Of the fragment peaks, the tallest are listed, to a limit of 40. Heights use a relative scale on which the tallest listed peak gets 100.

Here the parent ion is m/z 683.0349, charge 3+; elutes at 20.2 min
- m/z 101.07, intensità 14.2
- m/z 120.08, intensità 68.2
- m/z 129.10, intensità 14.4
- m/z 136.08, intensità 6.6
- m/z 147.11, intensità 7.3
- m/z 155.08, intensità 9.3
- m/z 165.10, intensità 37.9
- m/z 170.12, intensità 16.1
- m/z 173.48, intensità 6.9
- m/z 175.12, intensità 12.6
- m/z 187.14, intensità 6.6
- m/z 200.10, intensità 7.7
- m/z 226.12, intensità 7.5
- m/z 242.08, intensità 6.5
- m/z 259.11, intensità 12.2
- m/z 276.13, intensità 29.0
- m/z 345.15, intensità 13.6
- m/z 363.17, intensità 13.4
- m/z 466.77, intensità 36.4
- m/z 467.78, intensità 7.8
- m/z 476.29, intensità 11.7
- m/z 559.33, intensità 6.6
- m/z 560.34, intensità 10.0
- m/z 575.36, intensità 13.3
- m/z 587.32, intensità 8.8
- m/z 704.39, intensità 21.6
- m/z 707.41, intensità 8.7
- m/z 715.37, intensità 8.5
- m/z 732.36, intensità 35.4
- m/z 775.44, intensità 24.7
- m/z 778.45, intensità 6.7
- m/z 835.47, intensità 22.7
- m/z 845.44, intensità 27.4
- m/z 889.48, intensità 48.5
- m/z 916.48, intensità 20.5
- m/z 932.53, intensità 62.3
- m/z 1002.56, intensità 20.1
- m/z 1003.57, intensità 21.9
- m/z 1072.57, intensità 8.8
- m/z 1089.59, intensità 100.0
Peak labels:
147.11: y1 +K
560.34: y4 +K[hydroxyisobutyryl]QA
707.41: y5 +F
778.45: y6 +A
835.47: y7 +G
932.53: y8 +P
466.77: y8(2+)
1003.57: y9 +A
732.36: b8
845.44: b9 +L
916.48: b10 +A
129.10: y1-H2O
226.12: int. APG
276.13: int. GAF
587.32: int. PGAFK[hydroxyisobutyryl]
101.07: Q immonium
120.08: F immonium
Top hit: KTTAASGDLAQAPGAFK[hydroxyisobutyryl]QAK
Confidence: 0.80
Competing matches: KTTAASGDLAQAPGAFKQAK[hydroxyisobutyryl], probability 0.05; other, probability 0.15
The doubt is over which residue is modified.
Source protein: Microtubule-associated protein 2 (Map2, P20357); Location: 1510-1529; Species: Mus musculus

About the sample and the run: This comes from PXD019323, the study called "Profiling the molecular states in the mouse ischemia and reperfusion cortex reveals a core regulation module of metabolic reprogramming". The sample was taken from Mus musculus. Protein digestion was performed with trypsin. The instrument in this experiment was Q Exactive Plus; ions were fragmented by HCD.